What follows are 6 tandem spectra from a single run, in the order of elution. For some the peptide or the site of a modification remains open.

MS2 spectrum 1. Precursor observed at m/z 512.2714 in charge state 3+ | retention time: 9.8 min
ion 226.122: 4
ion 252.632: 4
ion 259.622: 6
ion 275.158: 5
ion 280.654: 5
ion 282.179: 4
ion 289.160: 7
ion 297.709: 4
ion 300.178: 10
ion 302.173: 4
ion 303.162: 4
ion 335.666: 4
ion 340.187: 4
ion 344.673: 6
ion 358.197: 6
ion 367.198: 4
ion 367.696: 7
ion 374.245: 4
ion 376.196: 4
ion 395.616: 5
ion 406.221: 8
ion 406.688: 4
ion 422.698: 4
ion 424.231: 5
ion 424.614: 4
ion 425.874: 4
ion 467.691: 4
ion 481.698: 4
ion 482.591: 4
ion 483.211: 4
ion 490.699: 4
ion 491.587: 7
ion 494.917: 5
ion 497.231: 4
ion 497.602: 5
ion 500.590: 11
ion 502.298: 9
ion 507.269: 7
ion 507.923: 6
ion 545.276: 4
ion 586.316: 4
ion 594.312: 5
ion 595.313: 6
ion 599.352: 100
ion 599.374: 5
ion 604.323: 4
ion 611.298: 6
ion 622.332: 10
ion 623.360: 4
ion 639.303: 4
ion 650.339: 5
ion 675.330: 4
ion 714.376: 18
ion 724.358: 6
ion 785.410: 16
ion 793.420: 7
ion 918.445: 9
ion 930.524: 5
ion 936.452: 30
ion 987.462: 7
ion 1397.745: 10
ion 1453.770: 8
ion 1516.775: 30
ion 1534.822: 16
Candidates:
1) HTK[Carbamidomethyl]PTQADPQGGIK	45%
2) H[Carbamidomethyl]TKPTQADPQGGIK	20%
3) [Carbamidomethyl]-HTKPTQADPQGGIK	10%
4) another sequence or form	25%
Peak identities (best match):
ion 226.122: 4 (none)
ion 252.632: 4 (b(4)-NH3^2)
ion 259.622: 6 (none)
ion 275.158: 5 (none)
ion 280.654: 5 (none)
ion 282.179: 4 (none)
ion 289.160: 7 (none)
ion 297.709: 4 (none)
ion 300.178: 10 (y(6)^2)
ion 302.173: 4 (none)
ion 303.162: 4 (none)
ion 335.666: 4 (none)
ion 340.187: 4 (none)
ion 344.673: 6 (none)
ion 358.197: 6 (none)
ion 367.198: 4 (none)
ion 367.696: 7 (none)
ion 374.245: 4 (y(4))
ion 376.196: 4 (none)
ion 395.616: 5 (none)
ion 406.221: 8 (b(3)-H2O)
ion 406.688: 4 (none)
ion 422.698: 4 (none)
ion 424.231: 5 (b(3))
ion 424.614: 4 (none)
ion 425.874: 4 (none)
ion 467.691: 4 (none)
ion 481.698: 4 (none)
ion 482.591: 4 (none)
ion 483.211: 4 (none)
ion 490.699: 4 (none)
ion 491.587: 7 (none)
ion 494.917: 5 (none)
ion 497.231: 4 (none)
ion 497.602: 5 (none)
ion 500.590: 11 (none)
ion 502.298: 9 (y(5))
ion 507.269: 7 (none)
ion 507.923: 6 (none)
ion 545.276: 4 (none)
ion 586.316: 4 (none)
ion 594.312: 5 (none)
ion 595.313: 6 (none)
ion 599.352: 100 (y(6))
ion 599.374: 5 (none)
ion 604.323: 4 (b(5)-H2O)
ion 611.298: 6 (none)
ion 622.332: 10 (b(5))
ion 623.360: 4 (none)
ion 639.303: 4 (none)
ion 650.339: 5 (none)
ion 675.330: 4 (none)
ion 714.376: 18 (y(7))
ion 724.358: 6 (none)
ion 785.410: 16 (y(8))
ion 793.420: 7 (none)
ion 918.445: 9 (b(8)-H2O)
ion 930.524: 5 (none)
ion 936.452: 30 (b(8))
ion 987.462: 7 (none)
ion 1397.745: 10 (y(13))
ion 1453.770: 8 (none)
ion 1516.775: 30 (none)
ion 1534.822: 16 (none)

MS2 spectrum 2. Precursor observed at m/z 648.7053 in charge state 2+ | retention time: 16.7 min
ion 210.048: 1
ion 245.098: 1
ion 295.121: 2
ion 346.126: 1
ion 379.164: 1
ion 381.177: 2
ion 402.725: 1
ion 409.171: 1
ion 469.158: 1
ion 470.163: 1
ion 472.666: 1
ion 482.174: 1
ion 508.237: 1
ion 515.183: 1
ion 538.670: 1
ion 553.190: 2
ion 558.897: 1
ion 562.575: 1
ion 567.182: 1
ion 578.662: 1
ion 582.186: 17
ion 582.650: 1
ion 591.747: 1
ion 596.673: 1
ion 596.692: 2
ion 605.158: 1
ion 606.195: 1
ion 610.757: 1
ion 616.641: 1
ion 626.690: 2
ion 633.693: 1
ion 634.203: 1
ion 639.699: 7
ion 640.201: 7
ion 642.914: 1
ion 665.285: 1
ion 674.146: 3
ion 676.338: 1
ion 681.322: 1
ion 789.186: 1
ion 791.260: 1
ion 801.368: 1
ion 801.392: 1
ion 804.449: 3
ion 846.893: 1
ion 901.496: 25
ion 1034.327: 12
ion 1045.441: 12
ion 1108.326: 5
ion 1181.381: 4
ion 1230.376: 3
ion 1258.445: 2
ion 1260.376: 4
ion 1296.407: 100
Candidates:
1) STGYVDEEDED + a calcium ion in place of two protons (+37.947 Da) (site open)	40%
2) another sequence or form	60%
Peak identities:
ion 210.048: 1 (none)
ion 245.098: 1 (none)
ion 295.121: 2 (none)
ion 346.126: 1 (none)
ion 379.164: 1 (none)
ion 381.177: 2 (a(4))
ion 402.725: 1 (none)
ion 409.171: 1 (b(4))
ion 469.158: 1 (none)
ion 470.163: 1 (none)
ion 472.666: 1 (none)
ion 482.174: 1 (none)
ion 508.237: 1 (b(5))
ion 515.183: 1 (none)
ion 538.670: 1 (none)
ion 553.190: 2 (none)
ion 558.897: 1 (none)
ion 562.575: 1 (none)
ion 567.182: 1 (none)
ion 578.662: 1 (none)
ion 582.186: 17 (none)
ion 582.650: 1 (none)
ion 591.747: 1 (none)
ion 596.673: 1 (none)
ion 596.692: 2 (none)
ion 605.158: 1 (none)
ion 606.195: 1 (none)
ion 610.757: 1 (none)
ion 616.641: 1 (none)
ion 626.690: 2 (none)
ion 633.693: 1 (none)
ion 634.203: 1 (none)
ion 639.699: 7 (precursor-H2O^2)
ion 640.201: 7 (precursor-NH3^2)
ion 642.914: 1 (none)
ion 665.285: 1 (none)
ion 674.146: 3 (y(5))
ion 676.338: 1 (none)
ion 681.322: 1 (none)
ion 789.186: 1 (none)
ion 791.260: 1 (none)
ion 801.368: 1 (none)
ion 801.392: 1 (none)
ion 804.449: 3 (none)
ion 846.893: 1 (none)
ion 901.496: 25 (none)
ion 1034.327: 12 (b(9))
ion 1045.441: 12 (none)
ion 1108.326: 5 (y(9))
ion 1181.381: 4 (none)
ion 1230.376: 3 (none)
ion 1258.445: 2 (none)
ion 1260.376: 4 (none)
ion 1296.407: 100 (precursor)

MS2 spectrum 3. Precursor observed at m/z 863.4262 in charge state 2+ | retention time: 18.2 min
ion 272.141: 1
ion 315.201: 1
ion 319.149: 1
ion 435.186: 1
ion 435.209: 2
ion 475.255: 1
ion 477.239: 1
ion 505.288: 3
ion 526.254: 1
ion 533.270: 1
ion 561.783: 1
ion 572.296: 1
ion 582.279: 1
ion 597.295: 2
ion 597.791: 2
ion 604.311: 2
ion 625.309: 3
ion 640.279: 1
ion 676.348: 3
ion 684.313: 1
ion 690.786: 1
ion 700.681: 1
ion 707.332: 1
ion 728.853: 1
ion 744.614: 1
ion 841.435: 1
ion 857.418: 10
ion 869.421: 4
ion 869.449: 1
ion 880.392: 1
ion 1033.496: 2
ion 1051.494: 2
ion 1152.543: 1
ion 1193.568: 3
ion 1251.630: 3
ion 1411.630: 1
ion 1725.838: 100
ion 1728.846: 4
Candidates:
1) AAQYVAAH[Carbamidomethyl]PGEVC[Carbamidomethyl]PAK	40%
2) another sequence or form	60%
Peak identities:
ion 272.141: 1 (none)
ion 315.201: 1 (y(3))
ion 319.149: 1 (none)
ion 435.186: 1 (none)
ion 435.209: 2 (b(8)^2)
ion 475.255: 1 (none)
ion 477.239: 1 (none)
ion 505.288: 3 (none)
ion 526.254: 1 (y(9)^2)
ion 533.270: 1 (b(5))
ion 561.783: 1 (none)
ion 572.296: 1 (none)
ion 582.279: 1 (none)
ion 597.295: 2 (y(11)^2)
ion 597.791: 2 (y(11)^2 13C)
ion 604.311: 2 (b(6))
ion 625.309: 3 (none)
ion 640.279: 1 (none)
ion 676.348: 3 (none)
ion 684.313: 1 (none)
ion 690.786: 1 (none)
ion 700.681: 1 (none)
ion 707.332: 1 (none)
ion 728.853: 1 (none)
ion 744.614: 1 (none)
ion 841.435: 1 (none)
ion 857.418: 10 (y(8))
ion 869.421: 4 (b(8))
ion 869.449: 1 (none)
ion 880.392: 1 (none)
ion 1033.496: 2 (y(9)-H2O)
ion 1051.494: 2 (y(9))
ion 1152.543: 1 (b(11))
ion 1193.568: 3 (y(11))
ion 1251.630: 3 (b(12))
ion 1411.630: 1 (b(13))
ion 1725.838: 100 (precursor)
ion 1728.846: 4 (none)

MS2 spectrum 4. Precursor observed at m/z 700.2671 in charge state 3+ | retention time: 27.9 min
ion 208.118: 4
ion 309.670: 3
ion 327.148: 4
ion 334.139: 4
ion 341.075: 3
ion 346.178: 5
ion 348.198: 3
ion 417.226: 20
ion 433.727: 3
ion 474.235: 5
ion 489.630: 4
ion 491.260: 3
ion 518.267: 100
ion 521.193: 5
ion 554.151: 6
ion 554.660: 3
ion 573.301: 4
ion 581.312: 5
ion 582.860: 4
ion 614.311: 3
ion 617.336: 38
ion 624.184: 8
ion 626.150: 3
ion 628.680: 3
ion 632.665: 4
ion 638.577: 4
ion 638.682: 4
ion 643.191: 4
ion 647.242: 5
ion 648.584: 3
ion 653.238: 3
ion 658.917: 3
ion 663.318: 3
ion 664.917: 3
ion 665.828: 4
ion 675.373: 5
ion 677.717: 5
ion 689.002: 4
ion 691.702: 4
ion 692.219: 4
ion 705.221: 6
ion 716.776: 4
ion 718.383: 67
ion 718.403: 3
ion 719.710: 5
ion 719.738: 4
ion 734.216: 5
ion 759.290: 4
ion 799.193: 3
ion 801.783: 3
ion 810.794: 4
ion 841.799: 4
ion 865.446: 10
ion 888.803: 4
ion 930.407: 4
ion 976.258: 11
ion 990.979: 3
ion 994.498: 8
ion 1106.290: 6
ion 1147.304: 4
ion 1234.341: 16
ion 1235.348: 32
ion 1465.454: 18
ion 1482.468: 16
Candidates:
1) YADNGSEDAEEFTVTANGR, carrying an iron(III) ion in place of three protons (+52.911 Da) at an undetermined site	90%
From protein: Beta-barrel porin type 2 (CCNA_00162, A0A0H3C3X1); Taxon: Caulobacter vibrioides
Peak identities:
ion 208.118: 4 (none)
ion 309.670: 3 (none)
ion 327.148: 4 (none)
ion 334.139: 4 (none)
ion 341.075: 3 (none)
ion 346.178: 5 (y(3))
ion 348.198: 3 (none)
ion 417.226: 20 (y(4))
ion 433.727: 3 (none)
ion 474.235: 5 (none)
ion 489.630: 4 (none)
ion 491.260: 3 (none)
ion 518.267: 100 (y(5))
ion 521.193: 5 (b(5))
ion 554.151: 6 (none)
ion 554.660: 3 (none)
ion 573.301: 4 (none)
ion 581.312: 5 (none)
ion 582.860: 4 (none)
ion 614.311: 3 (none)
ion 617.336: 38 (y(6))
ion 624.184: 8 (none)
ion 626.150: 3 (none)
ion 628.680: 3 (none)
ion 632.665: 4 (none)
ion 638.577: 4 (none)
ion 638.682: 4 (none)
ion 643.191: 4 (none)
ion 647.242: 5 (none)
ion 648.584: 3 (none)
ion 653.238: 3 (none)
ion 658.917: 3 (none)
ion 663.318: 3 (none)
ion 664.917: 3 (none)
ion 665.828: 4 (none)
ion 675.373: 5 (none)
ion 677.717: 5 (none)
ion 689.002: 4 (none)
ion 691.702: 4 (none)
ion 692.219: 4 (none)
ion 705.221: 6 (none)
ion 716.776: 4 (none)
ion 718.383: 67 (y(7))
ion 718.403: 3 (none)
ion 719.710: 5 (none)
ion 719.738: 4 (none)
ion 734.216: 5 (none)
ion 759.290: 4 (none)
ion 799.193: 3 (none)
ion 801.783: 3 (none)
ion 810.794: 4 (none)
ion 841.799: 4 (none)
ion 865.446: 10 (y(8))
ion 888.803: 4 (none)
ion 930.407: 4 (none)
ion 976.258: 11 (b(9))
ion 990.979: 3 (none)
ion 994.498: 8 (y(9))
ion 1106.290: 6 (none)
ion 1147.304: 4 (none)
ion 1234.341: 16 (b(11))
ion 1235.348: 32 (none)
ion 1465.454: 18 (none)
ion 1482.468: 16 (b(13))

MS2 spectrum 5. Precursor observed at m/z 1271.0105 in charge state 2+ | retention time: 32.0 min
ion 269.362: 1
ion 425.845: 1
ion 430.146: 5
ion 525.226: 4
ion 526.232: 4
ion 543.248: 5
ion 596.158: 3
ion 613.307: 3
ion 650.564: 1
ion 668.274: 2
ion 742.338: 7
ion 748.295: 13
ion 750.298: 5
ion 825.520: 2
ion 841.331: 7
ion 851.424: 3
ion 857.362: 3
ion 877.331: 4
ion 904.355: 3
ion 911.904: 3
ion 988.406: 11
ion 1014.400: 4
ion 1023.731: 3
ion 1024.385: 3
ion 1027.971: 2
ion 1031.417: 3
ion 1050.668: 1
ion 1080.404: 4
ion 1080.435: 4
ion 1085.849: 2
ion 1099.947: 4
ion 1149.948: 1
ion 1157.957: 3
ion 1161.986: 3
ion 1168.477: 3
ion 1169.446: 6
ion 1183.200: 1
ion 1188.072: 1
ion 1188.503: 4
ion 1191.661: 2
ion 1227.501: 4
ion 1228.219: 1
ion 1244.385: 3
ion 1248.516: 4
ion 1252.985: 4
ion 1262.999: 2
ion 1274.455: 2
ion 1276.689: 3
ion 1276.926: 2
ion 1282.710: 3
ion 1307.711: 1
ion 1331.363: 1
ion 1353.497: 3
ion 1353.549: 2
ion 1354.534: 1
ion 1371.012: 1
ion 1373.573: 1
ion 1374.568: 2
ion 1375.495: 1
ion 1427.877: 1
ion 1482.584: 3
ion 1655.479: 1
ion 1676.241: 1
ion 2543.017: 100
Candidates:
1) AAEAEAAQDMAEGGAGSFEGDH[Carbamidomethyl]YEA	70%
2) another sequence or form	30%
Peak identities:
ion 269.362: 1 (none)
ion 425.845: 1 (none)
ion 430.146: 5 (none)
ion 525.226: 4 (b(6)-H2O)
ion 526.232: 4 (none)
ion 543.248: 5 (b(6))
ion 596.158: 3 (none)
ion 613.307: 3 (none)
ion 650.564: 1 (none)
ion 668.274: 2 (y(13)-H2O^2)
ion 742.338: 7 (b(8))
ion 748.295: 13 (y(6))
ion 750.298: 5 (none)
ion 825.520: 2 (none)
ion 841.331: 7 (none)
ion 851.424: 3 (none)
ion 857.362: 3 (b(9))
ion 877.331: 4 (y(7))
ion 904.355: 3 (none)
ion 911.904: 3 (none)
ion 988.406: 11 (b(10))
ion 1014.400: 4 (none)
ion 1023.731: 3 (none)
ion 1024.385: 3 (y(8))
ion 1027.971: 2 (none)
ion 1031.417: 3 (none)
ion 1050.668: 1 (none)
ion 1080.404: 4 (none)
ion 1080.435: 4 (b(22)^2)
ion 1085.849: 2 (none)
ion 1099.947: 4 (y(21)^2)
ion 1149.948: 1 (none)
ion 1157.957: 3 (none)
ion 1161.986: 3 (b(23)^2)
ion 1168.477: 3 (y(10))
ion 1169.446: 6 (none)
ion 1183.200: 1 (none)
ion 1188.072: 1 (none)
ion 1188.503: 4 (b(12))
ion 1191.661: 2 (none)
ion 1227.501: 4 (b(13)-H2O)
ion 1228.219: 1 (none)
ion 1244.385: 3 (none)
ion 1248.516: 4 (none)
ion 1252.985: 4 (none)
ion 1262.999: 2 (none)
ion 1274.455: 2 (none)
ion 1276.689: 3 (none)
ion 1276.926: 2 (none)
ion 1282.710: 3 (none)
ion 1307.711: 1 (none)
ion 1331.363: 1 (none)
ion 1353.497: 3 (none)
ion 1353.549: 2 (y(13))
ion 1354.534: 1 (none)
ion 1371.012: 1 (none)
ion 1373.573: 1 (b(15))
ion 1374.568: 2 (none)
ion 1375.495: 1 (none)
ion 1427.877: 1 (none)
ion 1482.584: 3 (y(14))
ion 1655.479: 1 (none)
ion 1676.241: 1 (none)
ion 2543.017: 100 (none)

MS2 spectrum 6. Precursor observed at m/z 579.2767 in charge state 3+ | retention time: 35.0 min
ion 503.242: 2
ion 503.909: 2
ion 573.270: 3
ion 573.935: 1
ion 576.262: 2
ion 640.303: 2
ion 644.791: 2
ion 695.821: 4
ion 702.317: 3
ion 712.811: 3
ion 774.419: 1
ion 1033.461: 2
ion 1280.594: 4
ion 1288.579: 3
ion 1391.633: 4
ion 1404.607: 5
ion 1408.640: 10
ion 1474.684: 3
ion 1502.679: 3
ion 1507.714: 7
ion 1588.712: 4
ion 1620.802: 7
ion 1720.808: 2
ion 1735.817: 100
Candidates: none found

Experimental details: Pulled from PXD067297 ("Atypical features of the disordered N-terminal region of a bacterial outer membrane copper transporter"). The biological source of the sample is Caulobacter vibrioides NA1000. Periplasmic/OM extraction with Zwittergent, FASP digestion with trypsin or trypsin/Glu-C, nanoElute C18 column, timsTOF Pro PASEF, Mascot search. Experimental condition: strain: NA1000; medium: PYE. Cleaved with trypsin. Acquisition instrument: timsTOF Pro.